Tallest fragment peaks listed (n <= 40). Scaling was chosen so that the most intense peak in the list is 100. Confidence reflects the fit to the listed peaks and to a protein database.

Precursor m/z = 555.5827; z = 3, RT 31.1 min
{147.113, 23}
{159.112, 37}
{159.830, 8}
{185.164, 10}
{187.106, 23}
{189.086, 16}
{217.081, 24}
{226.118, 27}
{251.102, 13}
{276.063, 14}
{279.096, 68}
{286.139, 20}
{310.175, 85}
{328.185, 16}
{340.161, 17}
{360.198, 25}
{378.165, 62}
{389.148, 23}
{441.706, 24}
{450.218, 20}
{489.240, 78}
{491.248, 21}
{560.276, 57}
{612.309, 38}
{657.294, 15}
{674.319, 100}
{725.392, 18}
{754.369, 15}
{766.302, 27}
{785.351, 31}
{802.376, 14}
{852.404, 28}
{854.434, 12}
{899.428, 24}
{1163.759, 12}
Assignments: {"int. PQ": 226.118, "a2": 251.102, "int. C[+57.0215]D": 276.063, "b2": 279.096, "int. DVL": 328.185, "int. PQN": 340.161, "y3": 360.198, "b3": 378.165, "int. LC[+57.0215]D": 389.148, "y8-NH3^2": 441.706, "y8^2": 450.218, "y4": 489.240, "b4": 491.248, "y5": 560.276, "y6-NH3": 657.294, "y6": 674.319, "b6": 766.302, "y7-NH3": 785.351, "y7": 802.376, "y8": 899.428}
Possible identities:
#1 YDVLC[+57.0215]DPQNAEQGR	very strong
Molecular formula: C68H105N21O26S; Calculated mass: 1663.7260 Da; Precursor error: +0.1 ppm; Share of listed intensity explained: 65%; Observed mass: 1663.726 Da

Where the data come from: Taxon: Mycolicibacterium smegmatis. Protease for the digest: trypsin. The mass spectrometer used was Orbitrap Fusion Lumos, with HCD as the fragmentation method.